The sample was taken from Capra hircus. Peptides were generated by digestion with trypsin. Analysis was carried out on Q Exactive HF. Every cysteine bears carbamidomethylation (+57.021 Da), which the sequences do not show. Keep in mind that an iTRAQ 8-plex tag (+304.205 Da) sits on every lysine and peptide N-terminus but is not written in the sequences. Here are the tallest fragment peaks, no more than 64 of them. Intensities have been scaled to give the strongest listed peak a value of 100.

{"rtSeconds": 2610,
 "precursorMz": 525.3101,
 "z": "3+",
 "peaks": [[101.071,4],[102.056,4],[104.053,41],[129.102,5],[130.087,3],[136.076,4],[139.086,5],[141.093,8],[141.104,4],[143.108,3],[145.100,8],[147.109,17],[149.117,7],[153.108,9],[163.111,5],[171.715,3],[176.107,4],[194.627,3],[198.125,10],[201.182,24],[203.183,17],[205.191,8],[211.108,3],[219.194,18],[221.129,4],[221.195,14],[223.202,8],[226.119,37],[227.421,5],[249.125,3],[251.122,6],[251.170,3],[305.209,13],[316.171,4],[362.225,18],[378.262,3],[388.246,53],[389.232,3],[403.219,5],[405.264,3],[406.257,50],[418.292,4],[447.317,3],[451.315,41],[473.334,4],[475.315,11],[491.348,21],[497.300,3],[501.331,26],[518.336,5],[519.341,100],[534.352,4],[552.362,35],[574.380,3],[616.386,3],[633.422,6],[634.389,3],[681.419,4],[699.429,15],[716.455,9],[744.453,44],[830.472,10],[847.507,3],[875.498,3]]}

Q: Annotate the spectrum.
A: 451.32 [y1] | 552.36 [y2] | 699.43 [y3] | 830.47 [y4] | 406.26 [b1] | 519.34 [b2] | 744.45 [b4] | 875.50 [b5] | 534.35 [y2-H2O] | 681.42 [y3-H2O] | 501.33 [b2-H2O] | 378.26 [a1] | 491.35 [a2] | 716.46 [a4] | 226.12 [internal PQ] | 101.07 [Q immonium] | 104.05 [M immonium] | 305.21 [intact tag]

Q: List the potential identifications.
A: TLPQMFTK
Certainty: secure

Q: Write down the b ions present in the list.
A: b1, b2, b4 and b5.

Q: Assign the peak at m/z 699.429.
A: Peak at m/z 699.429, assigned y3: the last 3 residues (FTK), charge 1+.